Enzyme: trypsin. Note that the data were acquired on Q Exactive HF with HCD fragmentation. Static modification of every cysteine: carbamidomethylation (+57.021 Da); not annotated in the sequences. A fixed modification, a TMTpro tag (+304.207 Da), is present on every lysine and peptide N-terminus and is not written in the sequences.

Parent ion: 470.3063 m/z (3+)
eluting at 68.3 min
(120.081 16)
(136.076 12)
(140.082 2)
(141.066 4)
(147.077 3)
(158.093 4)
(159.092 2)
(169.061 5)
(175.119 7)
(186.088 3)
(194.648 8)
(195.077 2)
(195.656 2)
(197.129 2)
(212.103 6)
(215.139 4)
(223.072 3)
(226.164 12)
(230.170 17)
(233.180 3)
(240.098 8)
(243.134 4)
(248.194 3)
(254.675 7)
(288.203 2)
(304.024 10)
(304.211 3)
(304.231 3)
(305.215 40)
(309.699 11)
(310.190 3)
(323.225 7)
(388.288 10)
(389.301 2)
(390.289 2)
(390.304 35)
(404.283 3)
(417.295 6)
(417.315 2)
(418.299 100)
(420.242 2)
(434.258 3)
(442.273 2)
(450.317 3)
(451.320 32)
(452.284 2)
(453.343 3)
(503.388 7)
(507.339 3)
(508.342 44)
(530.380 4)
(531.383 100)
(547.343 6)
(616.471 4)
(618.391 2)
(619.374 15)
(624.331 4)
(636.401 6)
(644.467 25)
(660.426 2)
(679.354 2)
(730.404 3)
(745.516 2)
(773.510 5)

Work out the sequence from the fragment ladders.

For precursor m/z 470.3063 and charge 3+: neutral mass 1407.897 Da.

y series, read from the C-terminus, beginning at water plus a proton (19.018):
y1 451.320: +432.302 = K(+304.21)
y2 508.342: +57.022 = G
y3 636.401: +128.059 = Q
From the last y ion to the whole peptide (MH+): 772.50 = a gap that this step does not resolve

The b series goes from the N-terminus, and its starting value is a proton (1.007):
b1 418.299: +417.292 = L/I with the terminal +304.21
b2 531.383: +113.084 = L/I
b3 660.426: +129.043 = E
b4 773.510: +113.084 = L/I
Whole peptide (MH+, less water) minus the last b ion: 617.38 = a gap that this step does not resolve

The sequence assigned to this spectrum is LLEIQGK, and its computed mass is 1407.895 Da. The ladders do not distinguish L from I.

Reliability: 95%
Assigned peaks: 158.09 = int QG-CO; 186.09 = int QG; 215.14 = int LE-CO; 226.16 = y1++; 243.13 = int LE; 254.68 = y2++; 305.22 = tag ion; 310.19 = y3-NH3++; 390.30 = a1; 418.30 = b1; 451.32 = y1; 503.39 = a2; 508.34 = y2; 531.38 = b2; 618.39 = y3-H2O; 619.37 = y3-NH3; 636.40 = y3; 660.43 = b3; 745.52 = a4; 773.51 = b4